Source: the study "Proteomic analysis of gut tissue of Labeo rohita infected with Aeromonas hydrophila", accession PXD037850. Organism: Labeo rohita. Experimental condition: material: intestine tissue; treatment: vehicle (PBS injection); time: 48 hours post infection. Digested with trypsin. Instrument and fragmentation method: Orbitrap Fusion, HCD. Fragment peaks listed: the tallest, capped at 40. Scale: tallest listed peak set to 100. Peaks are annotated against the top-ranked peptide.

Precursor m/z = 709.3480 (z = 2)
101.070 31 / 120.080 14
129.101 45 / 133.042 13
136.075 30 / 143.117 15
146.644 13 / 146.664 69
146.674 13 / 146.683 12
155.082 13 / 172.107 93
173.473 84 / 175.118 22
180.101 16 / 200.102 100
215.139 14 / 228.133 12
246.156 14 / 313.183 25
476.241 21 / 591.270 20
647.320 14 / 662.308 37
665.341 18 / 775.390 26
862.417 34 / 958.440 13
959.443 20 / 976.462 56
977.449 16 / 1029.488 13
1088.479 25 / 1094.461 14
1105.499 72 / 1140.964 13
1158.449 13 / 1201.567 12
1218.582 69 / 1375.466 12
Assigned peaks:
y1: 175.118
y2: 246.156
y4: 476.241
y5: 591.270
y6: 662.308
y7: 775.390
y8: 862.417
y9: 976.462
y10: 1105.499
y11: 1218.582
b2: 200.102
b3: 313.183
y9-H2O: 958.440
y9-NH3: 959.443
y10-NH3: 1088.479
y11-NH3: 1201.567
a1: 101.070
a2: 172.107
Potential peptides:
#1 [Carbamidomethyl]-AALENSLADTEAR (prob. 0.65)
Observed mass: 1416.681 Da